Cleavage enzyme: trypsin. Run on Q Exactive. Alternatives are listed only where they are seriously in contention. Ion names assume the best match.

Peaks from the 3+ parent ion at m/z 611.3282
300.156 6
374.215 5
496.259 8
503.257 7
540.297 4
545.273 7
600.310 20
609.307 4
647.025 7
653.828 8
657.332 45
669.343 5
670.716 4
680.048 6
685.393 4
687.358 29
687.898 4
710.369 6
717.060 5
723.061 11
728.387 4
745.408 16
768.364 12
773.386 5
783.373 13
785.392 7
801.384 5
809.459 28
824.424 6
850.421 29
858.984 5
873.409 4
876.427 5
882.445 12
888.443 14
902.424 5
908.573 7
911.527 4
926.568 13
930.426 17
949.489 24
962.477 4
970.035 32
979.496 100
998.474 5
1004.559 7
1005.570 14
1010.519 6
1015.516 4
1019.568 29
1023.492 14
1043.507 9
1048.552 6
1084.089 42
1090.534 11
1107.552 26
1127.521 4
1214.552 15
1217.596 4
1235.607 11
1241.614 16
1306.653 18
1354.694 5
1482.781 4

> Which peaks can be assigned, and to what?
540.297 y4+, 783.373 y6+ +NE, 882.445 y7+ +V, 979.496 y8+ +P, 1107.552 y9+ +Q, 1235.607 y10+ +Q, 1306.653 y11+ +A, 653.828 y11++, 710.369 y12++ +I, 824.424 y14++ +DL, 300.156 b3+ +AID, 962.477 y8-NH3+, 1090.534 y9-NH3+, 545.273 y9-H2O++, 1217.596 y10-H2O+, 609.307 y10-H2O++

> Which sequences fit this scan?
AIDLIAQQPVNEVEHR
Confidence in the match: 99%

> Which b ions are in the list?
b3.

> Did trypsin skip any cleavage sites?
No site was missed.

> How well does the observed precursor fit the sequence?
Expected m/z 611.3269; deviation +2.2 ppm.

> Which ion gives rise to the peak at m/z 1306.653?
You are looking at y11+ at m/z 1306.653, which corresponds to the last 11 residues (AQQPVNEVEHR), charge 1+.